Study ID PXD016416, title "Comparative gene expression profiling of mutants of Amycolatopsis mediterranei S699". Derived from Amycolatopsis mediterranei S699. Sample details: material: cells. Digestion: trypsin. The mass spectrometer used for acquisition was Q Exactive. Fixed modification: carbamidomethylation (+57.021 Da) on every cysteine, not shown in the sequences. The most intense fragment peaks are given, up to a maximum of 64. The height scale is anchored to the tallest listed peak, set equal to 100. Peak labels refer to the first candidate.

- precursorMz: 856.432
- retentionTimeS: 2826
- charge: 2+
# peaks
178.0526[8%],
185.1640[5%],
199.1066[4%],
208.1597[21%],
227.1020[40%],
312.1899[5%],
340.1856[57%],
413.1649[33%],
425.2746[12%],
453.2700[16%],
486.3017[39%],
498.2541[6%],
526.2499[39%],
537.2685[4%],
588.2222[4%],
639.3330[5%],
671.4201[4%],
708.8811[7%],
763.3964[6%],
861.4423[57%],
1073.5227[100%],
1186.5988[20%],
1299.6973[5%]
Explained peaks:
- y4, 486.3017
- y7, 861.4423
- y9, 1073.5227
- y9²⁺, 537.2685
- y10, 1186.5988
- y11, 1299.6973
- y13²⁺, 763.3964
- b4, 413.1649
- b5, 526.2499
- b6, 639.3330
- a5, 498.2541
- int(PE-CO), 199.1066
- int(PE), 227.1020
- int(PEI), 340.1856
- int(PEII), 453.2700
Proposed sequence: DAPEIIPDPYDPNKK (prob. 90%)
Theoretical neutral mass: 1710.8465 Da; Bonds covered: 6 of 14; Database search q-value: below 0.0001; Source protein: Catalase-peroxidase (katG, A0A9R0NXZ1); Residues: 378-392; Protein's organism: Amycolatopsis mediterranei